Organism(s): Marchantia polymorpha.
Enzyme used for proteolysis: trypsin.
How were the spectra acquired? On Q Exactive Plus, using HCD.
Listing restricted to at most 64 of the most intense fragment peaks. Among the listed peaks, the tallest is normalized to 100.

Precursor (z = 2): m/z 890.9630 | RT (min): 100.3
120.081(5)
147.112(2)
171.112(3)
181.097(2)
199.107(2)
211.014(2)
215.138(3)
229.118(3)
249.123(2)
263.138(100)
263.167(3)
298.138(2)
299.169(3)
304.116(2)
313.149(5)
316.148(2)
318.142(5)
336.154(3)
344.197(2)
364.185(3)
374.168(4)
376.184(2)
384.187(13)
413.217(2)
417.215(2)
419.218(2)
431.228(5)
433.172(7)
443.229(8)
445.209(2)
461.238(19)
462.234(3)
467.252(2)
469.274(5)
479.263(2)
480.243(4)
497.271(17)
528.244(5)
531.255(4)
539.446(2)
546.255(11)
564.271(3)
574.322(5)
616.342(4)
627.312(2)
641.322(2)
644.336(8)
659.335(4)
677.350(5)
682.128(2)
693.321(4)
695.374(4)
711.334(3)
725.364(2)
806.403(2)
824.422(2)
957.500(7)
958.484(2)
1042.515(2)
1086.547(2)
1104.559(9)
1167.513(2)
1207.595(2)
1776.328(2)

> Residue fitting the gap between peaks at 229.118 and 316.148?
The difference is 87.030, which corresponds to serine (S), residue mass 87.032.

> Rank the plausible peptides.
LDSFTIFPTNALPTPF
Probability correct: 0.99

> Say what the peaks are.
120.081 F immonium
171.112 int(PT-CO)
181.097 int(PT-H2O)
199.107 int(PT)
215.138 int(TI)
229.118 b2
249.123 int(FT)
263.138 y2
298.138 b3-H2O
299.169 int(NAL)
313.149 int(PTN)
316.148 b3
318.142 int(SFT-H2O)
336.154 int(SFT)
364.185 y3
384.187 int(PTNA)
443.229 y4-H2O
445.209 b4-H2O
461.238 y4
497.271 int(PTNAL)
546.255 b5-H2O
564.271 b5
574.322 y5
659.335 b6-H2O
677.350 b6
806.403 b7-H2O
824.422 b7
957.500 y9
1086.547 y10-H2O
1104.559 y10
1207.595 b11

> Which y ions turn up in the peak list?
y2, y3, y4, y5, y9 and y10.

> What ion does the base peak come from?
m/z 263.138 = y2; the last 2 residues (PF), charge 1+.

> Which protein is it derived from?
Peroxidase (AXG93_1847s1520, A0A176VGG8), residues 178 to 193.

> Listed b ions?
b2, b3, b5, b6, b7 and b11.